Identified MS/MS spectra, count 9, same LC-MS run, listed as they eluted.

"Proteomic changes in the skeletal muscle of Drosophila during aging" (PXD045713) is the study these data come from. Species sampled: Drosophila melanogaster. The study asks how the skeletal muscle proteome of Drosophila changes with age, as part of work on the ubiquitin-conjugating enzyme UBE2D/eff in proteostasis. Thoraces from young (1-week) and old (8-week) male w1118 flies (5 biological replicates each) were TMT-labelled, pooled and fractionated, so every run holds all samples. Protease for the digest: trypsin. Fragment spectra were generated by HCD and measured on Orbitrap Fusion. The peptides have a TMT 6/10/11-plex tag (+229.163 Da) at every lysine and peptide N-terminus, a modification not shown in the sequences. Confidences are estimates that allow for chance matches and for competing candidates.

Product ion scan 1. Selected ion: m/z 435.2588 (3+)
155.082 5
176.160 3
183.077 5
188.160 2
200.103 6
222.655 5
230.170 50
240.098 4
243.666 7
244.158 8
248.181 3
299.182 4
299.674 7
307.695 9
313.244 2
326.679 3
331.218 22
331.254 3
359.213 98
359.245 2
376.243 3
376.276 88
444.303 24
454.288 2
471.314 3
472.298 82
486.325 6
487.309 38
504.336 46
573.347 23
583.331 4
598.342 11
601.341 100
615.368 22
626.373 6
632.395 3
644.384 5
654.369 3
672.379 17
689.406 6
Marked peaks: 200.10 is int AQ | 230.17 is whole tag | 244.16 is y2-NH3++ | 331.22 is a1 | 359.21 is b1 | 376.28 is y1 | 444.30 is a2 | 454.29 is b2-H2O | 472.30 is b2 | 486.33 is y2-H2O | 487.31 is y2-NH3 | 504.34 is y2 | 573.35 is a3 | 583.33 is b3-H2O | 601.34 is b3 | 615.37 is y3-NH3 | 632.40 is y3 | 644.38 is a4 | 654.37 is b4-H2O | 672.38 is b4
Likeliest peptide: EIEAQQK
Confidence: 0.99
Modified residues: only the fixed ones; Calculated monoisotopic mass: 1302.7549 Da; Residues whose order the peaks leave open: none

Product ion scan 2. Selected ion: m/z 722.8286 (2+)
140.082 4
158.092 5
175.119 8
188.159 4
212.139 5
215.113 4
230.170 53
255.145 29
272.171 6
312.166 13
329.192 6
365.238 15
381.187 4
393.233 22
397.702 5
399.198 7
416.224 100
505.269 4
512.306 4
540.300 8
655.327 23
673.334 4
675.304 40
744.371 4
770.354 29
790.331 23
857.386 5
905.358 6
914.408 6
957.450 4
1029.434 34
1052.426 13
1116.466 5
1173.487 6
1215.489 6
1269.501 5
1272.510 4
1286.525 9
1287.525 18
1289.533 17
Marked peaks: 158.09 is y1-NH3 | 175.12 is y1 | 230.17 is whole tag | 255.15 is y2-NH3 | 272.17 is y2 | 312.17 is y3-NH3 | 329.19 is y3 | 365.24 is a1 | 393.23 is b1 | 399.20 is y4-NH3 | 416.22 is y4 | 512.31 is a2 | 540.30 is b2 | 655.33 is b3 | 675.30 is y7 | 770.35 is b4 | 790.33 is y8 | 857.39 is b5 | 905.36 is y9 | 914.41 is b6 | 1029.43 is b7 | 1052.43 is y10 | 1116.47 is b8 | 1173.49 is b9
Likeliest peptide: YFDDSGDSGPR
Confidence: 0.99
Modified residues: only the fixed ones; Calculated monoisotopic mass: 1443.6469 Da; Residues whose order the peaks leave open: none

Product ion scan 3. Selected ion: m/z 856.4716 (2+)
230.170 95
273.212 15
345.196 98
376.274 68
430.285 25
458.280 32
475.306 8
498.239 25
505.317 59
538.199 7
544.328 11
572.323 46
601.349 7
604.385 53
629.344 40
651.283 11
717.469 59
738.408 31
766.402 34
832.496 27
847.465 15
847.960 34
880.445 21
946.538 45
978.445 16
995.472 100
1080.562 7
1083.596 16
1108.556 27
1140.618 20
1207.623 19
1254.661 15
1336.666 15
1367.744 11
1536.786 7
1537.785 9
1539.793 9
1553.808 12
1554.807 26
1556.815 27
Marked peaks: 230.17 is whole tag | 345.20 is b1 | 376.27 is y1 | 430.29 is a2 | 458.28 is b2 | 498.24 is b7++ | 505.32 is y2 | 544.33 is a3 | 572.32 is b3 | 601.35 is a4 | 604.39 is y3 | 629.34 is b4 | 717.47 is y4 | 738.41 is a5 | 766.40 is b5 | 832.50 is y5 | 847.47 is prec-H2O++ | 847.96 is prec-NH3++ | 880.45 is b6 | 946.54 is y6 | 978.45 is b7-NH3 | 995.47 is b7 | 1080.56 is a8 | 1083.60 is y7 | 1108.56 is b8 | 1140.62 is y8 | 1207.62 is b9 | 1254.66 is y9 | 1336.67 is b10 | 1367.74 is y10
Likeliest peptide: DINGHNDIVEK
Confidence: 0.99
Modified residues: only the fixed ones; Calculated monoisotopic mass: 1710.9306 Da; Residues whose order the peaks leave open: none

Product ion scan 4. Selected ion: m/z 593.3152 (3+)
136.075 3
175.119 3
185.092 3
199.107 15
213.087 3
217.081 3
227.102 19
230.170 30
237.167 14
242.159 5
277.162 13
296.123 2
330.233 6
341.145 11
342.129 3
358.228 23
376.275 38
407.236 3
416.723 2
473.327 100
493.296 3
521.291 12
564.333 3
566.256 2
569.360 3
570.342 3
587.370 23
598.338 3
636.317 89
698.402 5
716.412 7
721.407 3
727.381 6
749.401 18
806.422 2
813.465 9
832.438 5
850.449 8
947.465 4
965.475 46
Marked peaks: 136.08 is immonium Y | 185.09 is int DP-CO | 199.11 is int PE-CO | 213.09 is int DP | 217.08 is int TD | 227.10 is int PE | 230.17 is whole tag | 237.17 is y2++ | 330.23 is a1 | 341.15 is int PEN | 342.13 is int DPE | 358.23 is b1 | 376.28 is y1 | 407.24 is y5++ | 473.33 is y2 | 493.30 is a2 | 521.29 is b2 | 569.36 is y3-H2O | 570.34 is y3-NH3 | 587.37 is y3 | 636.32 is b3 | 698.40 is y4-H2O | 716.41 is y4 | 721.41 is a4 | 749.40 is b4 | 813.47 is y5 | 832.44 is b5-H2O | 850.45 is b5 | 947.47 is b6-H2O | 965.48 is b6
Likeliest peptide: QYDITDPENPK
Confidence: 0.99
Modified residues: only the fixed ones; Calculated monoisotopic mass: 1776.9300 Da; Residues whose order the peaks leave open: none

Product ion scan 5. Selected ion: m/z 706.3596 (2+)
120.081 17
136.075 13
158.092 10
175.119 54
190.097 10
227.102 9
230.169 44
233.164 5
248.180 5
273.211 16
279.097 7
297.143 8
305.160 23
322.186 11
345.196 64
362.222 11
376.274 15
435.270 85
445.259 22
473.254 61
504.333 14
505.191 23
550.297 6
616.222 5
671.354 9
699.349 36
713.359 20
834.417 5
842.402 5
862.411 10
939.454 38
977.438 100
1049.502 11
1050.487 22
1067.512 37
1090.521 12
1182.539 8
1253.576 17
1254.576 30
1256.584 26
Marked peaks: 120.08 is immonium F | 136.08 is immonium Y | 158.09 is y1-NH3 | 175.12 is y1 | 227.10 is int PE | 230.17 is whole tag | 279.10 is int YD | 305.16 is y2-NH3 | 322.19 is y2 | 345.20 is b1 | 435.27 is y3 | 445.26 is a2 | 473.25 is b2 | 505.19 is int PEYD | 550.30 is y4 | 671.35 is a4 | 699.35 is b4 | 713.36 is y5 | 834.42 is a5 | 842.40 is y6 | 862.41 is b5 | 939.45 is y7 | 977.44 is b6 | 1049.50 is y8-H2O | 1050.49 is y8-NH3 | 1067.51 is y8 | 1090.52 is b7
Likeliest peptide: DQPEYDIFR
Confidence: 0.90
Modified residues: only the fixed ones; Calculated monoisotopic mass: 1410.6982 Da; Residues whose order the peaks leave open: none

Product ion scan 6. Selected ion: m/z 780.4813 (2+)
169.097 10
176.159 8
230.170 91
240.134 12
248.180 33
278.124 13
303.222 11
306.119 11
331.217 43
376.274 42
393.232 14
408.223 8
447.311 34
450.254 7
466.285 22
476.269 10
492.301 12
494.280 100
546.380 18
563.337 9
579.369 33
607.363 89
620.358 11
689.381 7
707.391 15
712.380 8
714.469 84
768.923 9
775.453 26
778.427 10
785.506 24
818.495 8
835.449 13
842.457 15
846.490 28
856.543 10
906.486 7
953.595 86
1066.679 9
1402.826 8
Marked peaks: 169.10 is int PA | 230.17 is whole tag | 240.13 is int PAA | 303.22 is a1 | 331.22 is b1 | 376.27 is y1 | 408.22 is int PAAPA | 447.31 is y2 | 466.29 is a2 | 476.27 is b2-H2O | 494.28 is b2 | 546.38 is y3 | 579.37 is a3 | 607.36 is b3 | 714.47 is y5 | 775.45 is b5 | 785.51 is y6 | 818.50 is a6 | 846.49 is b6 | 856.54 is y7 | 953.60 is y8 | 1066.68 is y9
Likeliest peptide: TYLPAAPAVAK
Confidence: 0.99
Modified residues: only the fixed ones; Calculated monoisotopic mass: 1558.9489 Da; Residues whose order the peaks leave open: P7-A8

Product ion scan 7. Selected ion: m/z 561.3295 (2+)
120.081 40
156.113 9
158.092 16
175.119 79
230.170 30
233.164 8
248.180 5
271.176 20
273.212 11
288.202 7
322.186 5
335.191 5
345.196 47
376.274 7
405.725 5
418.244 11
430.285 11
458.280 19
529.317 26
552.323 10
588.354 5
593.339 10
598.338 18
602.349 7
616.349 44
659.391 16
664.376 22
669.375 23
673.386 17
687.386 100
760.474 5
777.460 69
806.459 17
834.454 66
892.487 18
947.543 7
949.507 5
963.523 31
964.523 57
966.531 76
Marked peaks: 120.08 is immonium F | 158.09 is y1-NH3 | 175.12 is y1 | 230.17 is whole tag | 271.18 is y2-NH3 | 288.20 is y2 | 345.20 is b1 | 418.24 is y3-NH3 | 430.29 is a2 | 458.28 is b2 | 529.32 is b3 | 552.32 is prec-H2O++ | 588.35 is a4 | 593.34 is y5 | 598.34 is b4-H2O | 616.35 is b4 | 659.39 is a5 | 664.38 is y6 | 669.38 is b5-H2O | 687.39 is b5 | 777.46 is y7 | 806.46 is a6 | 834.45 is b6 | 947.54 is b7
Likeliest peptide: DIASAFLR
Confidence: 0.99
Modified residues: only the fixed ones; Calculated monoisotopic mass: 1120.6443 Da; Residues whose order the peaks leave open: none

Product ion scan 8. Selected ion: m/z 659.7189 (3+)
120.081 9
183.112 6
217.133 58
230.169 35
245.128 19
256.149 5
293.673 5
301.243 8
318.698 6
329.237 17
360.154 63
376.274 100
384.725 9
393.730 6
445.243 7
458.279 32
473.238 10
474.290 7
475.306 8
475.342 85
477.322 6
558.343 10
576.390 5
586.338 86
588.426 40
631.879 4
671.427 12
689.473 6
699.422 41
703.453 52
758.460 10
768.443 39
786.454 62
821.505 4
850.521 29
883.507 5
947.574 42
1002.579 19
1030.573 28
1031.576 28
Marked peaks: 120.08 is immonium F | 217.13 is int PF-CO | 230.17 is whole tag | 245.13 is int PF | 301.24 is a1 | 329.24 is b1 | 360.15 is int PFD | 376.27 is y1 | 445.24 is int ISPF | 458.28 is b2 | 473.24 is int PFDL | 474.29 is y6++ | 475.34 is y2 | 558.34 is a3 | 586.34 is b3 | 588.43 is y3 | 671.43 is a4 | 699.42 is b4 | 703.45 is y4 | 758.46 is a5 | 768.44 is b5-H2O | 786.45 is b5 | 850.52 is y5 | 883.51 is b6 | 947.57 is y6 | 1002.58 is a7 | 1030.57 is b7 | 1031.58 is b7 iso1
Likeliest peptide: VEQISPFPFDLVK
Confidence: 0.99
Modified residues: only the fixed ones; Calculated monoisotopic mass: 1976.1388 Da; Residues whose order the peaks leave open: none

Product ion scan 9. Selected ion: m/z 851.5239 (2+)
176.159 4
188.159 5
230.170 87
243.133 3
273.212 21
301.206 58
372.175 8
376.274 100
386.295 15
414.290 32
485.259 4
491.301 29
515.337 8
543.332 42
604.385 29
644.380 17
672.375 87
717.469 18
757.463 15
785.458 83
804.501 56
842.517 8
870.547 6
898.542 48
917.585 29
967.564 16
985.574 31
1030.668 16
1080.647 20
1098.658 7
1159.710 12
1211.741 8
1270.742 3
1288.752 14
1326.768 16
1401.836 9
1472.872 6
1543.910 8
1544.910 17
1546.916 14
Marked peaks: 230.17 is whole tag | 243.13 is int IE | 273.21 is a1 | 301.21 is b1 | 372.18 is int IEE | 376.27 is y1 | 386.30 is a2 | 414.29 is b2 | 485.26 is int IEEL | 491.30 is y2 | 515.34 is a3 | 543.33 is b3 | 604.39 is y3 | 644.38 is a4 | 672.38 is b4 | 717.47 is y4 | 757.46 is a5 | 785.46 is b5 | 804.50 is y5 | 842.52 is prec-H2O++ | 870.55 is a6 | 898.54 is b6 | 917.59 is y6 | 967.56 is b7-H2O | 985.57 is b7 | 1030.67 is y7 | 1080.65 is b8-H2O | 1098.66 is b8 | 1159.71 is y8 | 1211.74 is b9 | 1270.74 is y9-H2O | 1288.75 is y9 | 1326.77 is b10 | 1401.84 is y10
Likeliest peptide: AIEELISLLDK
Confidence: 0.99
Modified residues: only the fixed ones; Calculated monoisotopic mass: 1701.0330 Da; Residues whose order the peaks leave open: none